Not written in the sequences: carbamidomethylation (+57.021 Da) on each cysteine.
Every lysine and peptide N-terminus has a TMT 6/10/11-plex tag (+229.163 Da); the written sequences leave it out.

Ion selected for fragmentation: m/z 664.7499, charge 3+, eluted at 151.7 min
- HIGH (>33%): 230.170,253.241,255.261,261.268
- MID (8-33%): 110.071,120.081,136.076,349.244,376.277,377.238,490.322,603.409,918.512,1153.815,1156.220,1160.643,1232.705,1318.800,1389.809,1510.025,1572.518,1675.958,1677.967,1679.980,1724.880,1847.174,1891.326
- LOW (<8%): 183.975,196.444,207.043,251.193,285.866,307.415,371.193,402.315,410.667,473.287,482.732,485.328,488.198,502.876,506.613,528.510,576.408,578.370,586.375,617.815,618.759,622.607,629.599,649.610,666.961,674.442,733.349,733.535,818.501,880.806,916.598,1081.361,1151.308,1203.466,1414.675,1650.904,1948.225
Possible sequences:
* FLLAEDELVKK | confident, 99%
Mods: only the fixed ones
Formula: C85[13C]12H161N16[15N]3O24
Error: +0.2 ppm
Source protein: Uncharacterized protein (MGAL_10B026522, A0A8B6EF87)
Taxon: Mytilus galloprovincialis
Peaks accounted for:
376.277 y1 +K
733.535 y2 +K
1318.800 y7
377.238 b1 +F
490.322 b2 +L
603.409 b3 +L
674.442 b4 +A
918.512 b6 +ED
1160.643 b8 +EL
586.375 y6-H2O 2+
349.244 a1
120.081 imm F
230.170 intact tag

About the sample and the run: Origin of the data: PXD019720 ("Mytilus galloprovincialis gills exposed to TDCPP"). The sample derives from Mytilus galloprovincialis. Sample details: run type: fraction series; material: gills; mixed conditions: control, solvent control (acetone) and TDCPP 10 µg/L at 7 and 28 days; extract: high pH reversed-phase peptide fraction; fraction: fraction 6. Peptides were produced with trypsin as the protease. Source instrument: LTQ Orbitrap Elite.